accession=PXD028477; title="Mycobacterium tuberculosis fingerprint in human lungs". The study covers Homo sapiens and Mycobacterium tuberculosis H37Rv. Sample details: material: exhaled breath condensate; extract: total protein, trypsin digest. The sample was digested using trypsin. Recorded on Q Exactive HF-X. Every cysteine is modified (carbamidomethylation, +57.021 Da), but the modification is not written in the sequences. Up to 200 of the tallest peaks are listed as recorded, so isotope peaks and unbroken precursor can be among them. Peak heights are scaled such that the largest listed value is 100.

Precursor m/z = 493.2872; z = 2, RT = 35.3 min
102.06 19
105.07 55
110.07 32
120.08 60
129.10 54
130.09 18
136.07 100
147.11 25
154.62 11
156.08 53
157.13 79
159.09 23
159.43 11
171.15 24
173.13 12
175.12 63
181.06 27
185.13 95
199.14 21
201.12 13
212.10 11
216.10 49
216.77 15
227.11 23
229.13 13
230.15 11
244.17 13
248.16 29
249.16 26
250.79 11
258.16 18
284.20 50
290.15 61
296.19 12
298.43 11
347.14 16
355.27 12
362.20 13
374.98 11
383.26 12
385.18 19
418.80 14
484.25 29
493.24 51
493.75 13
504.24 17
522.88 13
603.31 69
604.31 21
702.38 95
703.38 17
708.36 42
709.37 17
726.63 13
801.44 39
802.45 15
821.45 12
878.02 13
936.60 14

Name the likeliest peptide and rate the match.
- ALVVVVDDR, probability 0.99

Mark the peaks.
157.13 = a2, 175.12 = y1, 185.13 = b2, 284.20 = b3, 290.15 = y2, 355.27 = a4, 383.26 = b4, 504.24 = y4, 603.31 = y5, 604.31 = y5 iso1, 702.38 = y6, 703.38 = y6 iso1, 801.44 = y7, 802.45 = y7 iso1

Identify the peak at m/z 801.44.
Identity of m/z 801.44: y7 - the last 7 residues (VVVVDDR), charge 1+.

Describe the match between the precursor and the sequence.
Theory gives m/z 493.2875; the error is then -0.6 ppm.